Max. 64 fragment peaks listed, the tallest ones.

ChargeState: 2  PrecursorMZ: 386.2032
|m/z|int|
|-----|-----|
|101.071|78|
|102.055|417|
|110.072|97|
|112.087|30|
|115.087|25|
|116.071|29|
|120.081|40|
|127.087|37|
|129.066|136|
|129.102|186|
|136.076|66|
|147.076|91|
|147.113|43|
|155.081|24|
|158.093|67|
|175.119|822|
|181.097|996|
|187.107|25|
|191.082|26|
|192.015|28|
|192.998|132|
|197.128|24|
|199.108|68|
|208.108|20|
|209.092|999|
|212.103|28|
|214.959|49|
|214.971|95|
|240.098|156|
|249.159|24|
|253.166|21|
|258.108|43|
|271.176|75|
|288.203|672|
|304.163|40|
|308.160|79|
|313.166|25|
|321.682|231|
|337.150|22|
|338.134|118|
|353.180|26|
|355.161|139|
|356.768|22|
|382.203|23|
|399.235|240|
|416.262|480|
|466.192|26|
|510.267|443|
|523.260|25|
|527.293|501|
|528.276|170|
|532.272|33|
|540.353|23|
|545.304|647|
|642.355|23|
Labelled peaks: 175.12 is y1, 416.26 is y4, 545.30 is y5, 642.36 is y6, 321.68 is y6++, 158.09 is y1-NH3, 399.24 is y4-NH3, 527.29 is y5-H2O, 528.28 is y5-NH3, 313.17 is y6-NH3++, 209.09 is b2-H2O, 338.13 is b3-H2O, 102.06 is a1, 199.11 is a2, 112.09 is imm(R-NH3)
Suggested sequence: EPEALGR
Chance of being right: 0.60
Not ruled out: EPEAGLR (prob. 0.30)
Two adjacent residues could be the other way round.

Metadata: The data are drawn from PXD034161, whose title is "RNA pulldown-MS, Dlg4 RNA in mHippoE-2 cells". The analysed material came from Mus musculus. Experimental condition: strain: mHippoE-2; material: hippocampal cell line lysate; extract: RNA pulldown, streptavidin-agarose, biotin elution. The peptides come from proteins digested with trypsin. Spectrometer: Q Exactive HF.